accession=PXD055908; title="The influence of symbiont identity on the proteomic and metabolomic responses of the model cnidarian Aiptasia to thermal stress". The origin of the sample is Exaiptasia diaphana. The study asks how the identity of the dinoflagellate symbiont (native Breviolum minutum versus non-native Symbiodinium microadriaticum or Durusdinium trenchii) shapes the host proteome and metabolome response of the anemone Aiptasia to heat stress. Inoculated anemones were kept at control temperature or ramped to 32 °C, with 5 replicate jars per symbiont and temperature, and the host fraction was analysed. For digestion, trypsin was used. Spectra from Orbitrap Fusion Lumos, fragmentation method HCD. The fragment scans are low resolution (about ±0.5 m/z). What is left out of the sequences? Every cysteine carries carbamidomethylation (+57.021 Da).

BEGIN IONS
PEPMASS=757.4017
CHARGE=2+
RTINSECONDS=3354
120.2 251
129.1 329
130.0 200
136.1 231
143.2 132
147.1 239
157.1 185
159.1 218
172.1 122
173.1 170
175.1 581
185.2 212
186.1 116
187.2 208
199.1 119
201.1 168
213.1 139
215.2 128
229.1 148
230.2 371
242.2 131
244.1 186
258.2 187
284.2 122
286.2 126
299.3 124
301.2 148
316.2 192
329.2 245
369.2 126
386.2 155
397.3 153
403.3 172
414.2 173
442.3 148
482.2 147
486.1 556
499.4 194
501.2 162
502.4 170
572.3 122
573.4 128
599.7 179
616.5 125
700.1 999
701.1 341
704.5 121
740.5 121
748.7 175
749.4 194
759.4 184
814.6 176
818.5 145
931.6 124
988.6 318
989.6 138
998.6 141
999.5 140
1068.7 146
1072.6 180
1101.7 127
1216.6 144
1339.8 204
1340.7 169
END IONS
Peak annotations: 175.1 = y1 +R, 403.3 = y3 +LD, 814.6 = y7, 486.1 = y8²⁺ +R, 700.1 = y12²⁺, 187.2 = b2 +DA, 316.2 = b3 +E, 998.6 = b9, 1339.8 = b12 +ILD, 157.1 = y1-H2O, 386.2 = y3-NH3, 1068.7 = y9-NH3, 159.1 = a2, 748.7 = prec-H2O²⁺, 1340.7 = b12 iso1
Proposed peptides:
#1 DAEIDRLNAILDR - 0.99
Modifications: none
Elemental formula: C63H108N20O23
Calculated monoisotopic mass: 1512.7896 Da
Residues whose order the peaks leave open: I4-D5, L7-A9, L11-D12